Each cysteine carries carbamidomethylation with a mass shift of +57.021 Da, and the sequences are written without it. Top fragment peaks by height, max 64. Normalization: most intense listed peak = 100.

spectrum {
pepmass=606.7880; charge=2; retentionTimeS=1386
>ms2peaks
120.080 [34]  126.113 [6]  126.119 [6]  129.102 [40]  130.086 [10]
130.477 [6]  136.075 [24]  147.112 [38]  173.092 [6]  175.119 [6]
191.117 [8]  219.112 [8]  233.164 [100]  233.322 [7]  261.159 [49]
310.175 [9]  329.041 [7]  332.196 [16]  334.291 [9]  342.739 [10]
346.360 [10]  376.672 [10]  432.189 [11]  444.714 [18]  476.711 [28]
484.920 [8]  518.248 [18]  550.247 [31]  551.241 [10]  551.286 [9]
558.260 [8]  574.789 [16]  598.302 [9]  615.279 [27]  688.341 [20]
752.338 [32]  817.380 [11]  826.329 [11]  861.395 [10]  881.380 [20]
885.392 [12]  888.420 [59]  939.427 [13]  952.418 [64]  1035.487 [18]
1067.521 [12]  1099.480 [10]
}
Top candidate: IFAEHGM(ox)TYK
How sure: 99%
Not ruled out: none in contention
Mods: oxidation on M7 | Elemental formula: C55H81N13O16S | Calculated monoisotopic mass: 1211.5645 Da | Matched intensity: 84% | Source protein: Metalloprotease (Fjoh_4716, A5FAR0) | Location: 93-102 | Stretches of unproven order: M7-T8
Annotation:
m/z 120.08: imm(F)
m/z 129.10: y1-H2O
m/z 130.09: y1-NH3
m/z 136.08: imm(Y)
m/z 147.11: y1
m/z 191.12: internal-FA-CO
m/z 219.11: internal-FA
m/z 233.16: a2
m/z 261.16: b2
m/z 310.18: y2
m/z 332.20: b3
m/z 376.67: y6(2+)
m/z 432.19: y7-H2O(2+)
m/z 444.71: y8-CH4SO(2+)
m/z 476.71: y8(2+)
m/z 518.25: y9-CH4SO(2+)
m/z 550.25: y9(2+)
m/z 558.26: y4
m/z 574.79: precursor-CH4SO(2+)
m/z 598.30: b5
m/z 615.28: y5
m/z 688.34: y6-CH4SO
m/z 752.34: y6
m/z 817.38: y7-CH4SO
m/z 881.38: y7
m/z 885.39: b8-H2O
m/z 888.42: y8-CH4SO
m/z 952.42: y8
m/z 1035.49: y9-CH4SO
m/z 1099.48: y9

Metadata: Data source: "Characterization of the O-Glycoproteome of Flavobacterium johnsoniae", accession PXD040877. In terms of species, the sample is from Flavobacterium johnsoniae UW101. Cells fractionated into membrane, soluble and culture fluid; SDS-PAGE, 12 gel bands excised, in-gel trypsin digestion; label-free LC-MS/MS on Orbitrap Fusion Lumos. Proteolysis: trypsin. The instrument in this experiment was Orbitrap Fusion Lumos.